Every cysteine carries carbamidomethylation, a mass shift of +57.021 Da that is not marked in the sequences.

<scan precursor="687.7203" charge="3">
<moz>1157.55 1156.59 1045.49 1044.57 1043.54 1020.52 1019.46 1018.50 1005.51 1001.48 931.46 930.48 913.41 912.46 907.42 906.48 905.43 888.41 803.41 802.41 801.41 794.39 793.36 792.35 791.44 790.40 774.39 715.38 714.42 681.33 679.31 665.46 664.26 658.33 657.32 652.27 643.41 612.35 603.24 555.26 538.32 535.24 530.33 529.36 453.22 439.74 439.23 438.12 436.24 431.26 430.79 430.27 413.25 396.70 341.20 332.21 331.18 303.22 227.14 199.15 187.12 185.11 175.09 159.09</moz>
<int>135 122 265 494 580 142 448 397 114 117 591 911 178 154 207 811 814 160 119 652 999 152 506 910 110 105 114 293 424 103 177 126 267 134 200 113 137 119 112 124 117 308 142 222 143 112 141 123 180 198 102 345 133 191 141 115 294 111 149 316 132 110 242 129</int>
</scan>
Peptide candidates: {"LNAHVEQILIESGQVVGVR": "very strong, 99%"}
PTMs: none | Formula: C90H153N27O28 | Calculated mass: 2060.1378 Da | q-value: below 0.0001 | Taxon: Trichodesmium erythraeum | Observed mass: 2060.139 Da | Order not shown by the fragments: L1-H4, G17-V18
Assignments:
- y1, 175.09
- y3, 331.18
- b7^2+, 396.70
- y4-NH3, 413.25
- y4, 430.27
- b4, 436.24
- b8^2+, 453.22
- y5, 529.36
- b5, 535.24
- y6, 657.32
- b6, 664.26
- b6 13C, 665.46
- y7, 714.42
- b7-H2O, 774.39
- b7, 792.35
- b7 13C, 793.36
- y8, 801.41
- y8 13C, 802.41
- b8-NH3, 888.41
- b8, 905.43
- y9-H2O, 912.46
- y9-NH3, 913.41
- y9, 930.48
- y9 13C, 931.46
- b9, 1018.50
- y10, 1043.54
- y11, 1156.59

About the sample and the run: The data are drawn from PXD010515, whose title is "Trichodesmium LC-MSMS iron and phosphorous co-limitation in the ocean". The material is from Trichodesmium erythraeum IMS101. Experimental condition: strain: IMS101. Proteins were cut into peptides with trypsin. Measurements were performed with Orbitrap Fusion as the instrument. Fragment masses are of low resolution, good to about 0.5 m/z.